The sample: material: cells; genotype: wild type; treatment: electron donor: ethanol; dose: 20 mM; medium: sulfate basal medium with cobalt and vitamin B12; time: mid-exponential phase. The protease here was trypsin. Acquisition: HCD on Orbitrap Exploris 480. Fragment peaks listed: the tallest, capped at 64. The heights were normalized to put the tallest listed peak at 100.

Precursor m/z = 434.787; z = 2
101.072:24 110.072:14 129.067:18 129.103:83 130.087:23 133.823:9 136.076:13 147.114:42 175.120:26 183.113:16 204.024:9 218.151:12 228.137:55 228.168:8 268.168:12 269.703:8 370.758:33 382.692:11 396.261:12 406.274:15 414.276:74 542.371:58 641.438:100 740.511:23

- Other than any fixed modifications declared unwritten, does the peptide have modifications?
  No, there is none to report.

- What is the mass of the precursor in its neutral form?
  867.559 Da, from (m/z − 1.00728) × 2.

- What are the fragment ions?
  147.11	y1 +K
218.15	y2 +A
414.28	y4 +PV
542.37	y5 +K
641.44	y6 +V
740.51	y7 +V
370.76	y7^2
406.27	y8^2 +A
129.07	b2 +GA
228.14	b3 +V
129.10	y1-H2O
130.09	y1-NH3
268.17	b6-NH3^2
101.07	a2

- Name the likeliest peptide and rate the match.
  GAVVKPVAK [firm]

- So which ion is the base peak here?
  The ion observed at m/z 641.438 is y6. It represents the last 6 residues (VKPVAK), charge 1+.

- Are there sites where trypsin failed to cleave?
  It has none.

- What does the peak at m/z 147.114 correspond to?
  m/z 147.114: y1, the last residue (K), charge 1+.